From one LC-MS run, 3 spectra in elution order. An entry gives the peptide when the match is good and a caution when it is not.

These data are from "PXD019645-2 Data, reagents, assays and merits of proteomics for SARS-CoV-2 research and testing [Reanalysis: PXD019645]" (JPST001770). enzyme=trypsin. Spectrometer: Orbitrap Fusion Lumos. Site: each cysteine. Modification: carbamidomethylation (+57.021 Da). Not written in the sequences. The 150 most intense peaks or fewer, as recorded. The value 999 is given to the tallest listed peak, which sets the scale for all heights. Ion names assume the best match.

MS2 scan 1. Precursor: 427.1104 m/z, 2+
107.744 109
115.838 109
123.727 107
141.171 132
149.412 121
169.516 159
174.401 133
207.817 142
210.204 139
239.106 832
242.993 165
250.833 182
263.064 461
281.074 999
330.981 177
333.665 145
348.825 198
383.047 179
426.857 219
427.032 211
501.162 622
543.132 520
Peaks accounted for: -
First choice: unassigned

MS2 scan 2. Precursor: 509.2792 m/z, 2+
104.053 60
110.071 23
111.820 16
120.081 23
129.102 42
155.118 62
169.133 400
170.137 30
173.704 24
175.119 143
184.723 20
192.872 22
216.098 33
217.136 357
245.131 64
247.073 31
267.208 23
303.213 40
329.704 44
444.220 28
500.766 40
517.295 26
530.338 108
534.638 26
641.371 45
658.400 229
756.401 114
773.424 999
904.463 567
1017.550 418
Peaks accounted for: -
First choice: none found

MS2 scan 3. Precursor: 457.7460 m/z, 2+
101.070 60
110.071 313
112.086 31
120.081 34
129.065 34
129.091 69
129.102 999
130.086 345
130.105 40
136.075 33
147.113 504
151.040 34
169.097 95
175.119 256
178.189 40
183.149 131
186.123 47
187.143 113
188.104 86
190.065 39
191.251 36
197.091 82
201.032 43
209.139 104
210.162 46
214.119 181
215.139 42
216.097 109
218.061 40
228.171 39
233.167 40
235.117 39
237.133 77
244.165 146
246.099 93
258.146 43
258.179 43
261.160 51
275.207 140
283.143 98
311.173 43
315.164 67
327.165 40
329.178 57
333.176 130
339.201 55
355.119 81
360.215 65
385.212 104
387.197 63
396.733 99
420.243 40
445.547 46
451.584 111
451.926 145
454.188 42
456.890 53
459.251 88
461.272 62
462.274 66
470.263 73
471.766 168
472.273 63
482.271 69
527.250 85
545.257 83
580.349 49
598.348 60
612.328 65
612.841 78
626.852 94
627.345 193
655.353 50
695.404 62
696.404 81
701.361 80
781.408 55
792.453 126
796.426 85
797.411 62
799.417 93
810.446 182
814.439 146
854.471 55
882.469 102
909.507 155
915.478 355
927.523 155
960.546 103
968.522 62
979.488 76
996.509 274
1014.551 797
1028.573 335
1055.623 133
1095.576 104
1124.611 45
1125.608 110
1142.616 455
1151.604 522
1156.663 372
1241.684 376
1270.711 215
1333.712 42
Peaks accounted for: -
First choice: no reliable match